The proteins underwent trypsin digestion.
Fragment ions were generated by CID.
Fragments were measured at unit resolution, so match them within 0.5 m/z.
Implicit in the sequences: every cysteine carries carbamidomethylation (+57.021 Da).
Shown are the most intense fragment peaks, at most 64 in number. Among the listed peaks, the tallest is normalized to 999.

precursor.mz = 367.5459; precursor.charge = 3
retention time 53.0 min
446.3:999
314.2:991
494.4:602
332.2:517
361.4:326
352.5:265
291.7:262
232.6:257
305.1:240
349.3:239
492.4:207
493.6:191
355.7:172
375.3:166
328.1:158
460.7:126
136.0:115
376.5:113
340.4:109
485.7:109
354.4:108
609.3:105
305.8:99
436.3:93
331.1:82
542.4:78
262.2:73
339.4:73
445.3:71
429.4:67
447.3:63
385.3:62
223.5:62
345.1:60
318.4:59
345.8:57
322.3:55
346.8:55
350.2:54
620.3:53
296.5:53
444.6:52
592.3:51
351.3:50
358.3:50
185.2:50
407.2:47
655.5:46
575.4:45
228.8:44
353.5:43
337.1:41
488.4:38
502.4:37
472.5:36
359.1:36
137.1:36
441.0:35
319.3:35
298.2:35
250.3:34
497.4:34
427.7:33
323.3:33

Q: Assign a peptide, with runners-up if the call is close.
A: LK[+8.0142]EIYNFR[+10.0083] (secure)

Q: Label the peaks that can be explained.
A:
136.0: imm(Y)
185.2: y1
250.3: b2
305.1: y4^2+
314.2: y2-H2O
328.1: b5^2+
332.2: y2
446.3: y3
447.3: y3 iso1
492.4: b4
494.4: y7^2+
609.3: y4
655.5: b5

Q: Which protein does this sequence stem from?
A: Uncharacterized protein (NWMN_0993, A0A0H3K7G2), residues 71 to 78; number of other genes with the same peptide: 1.

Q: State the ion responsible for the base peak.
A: The signal at m/z 446.3 is annotated y3: the last 3 residues (NFR), charge 1+.

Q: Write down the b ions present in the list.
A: b2, b4 and b5.

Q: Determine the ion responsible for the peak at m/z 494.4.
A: m/z 494.4 corresponds to y7^2+, i.e. the last 7 residues (KEIYNFR), charge 2+.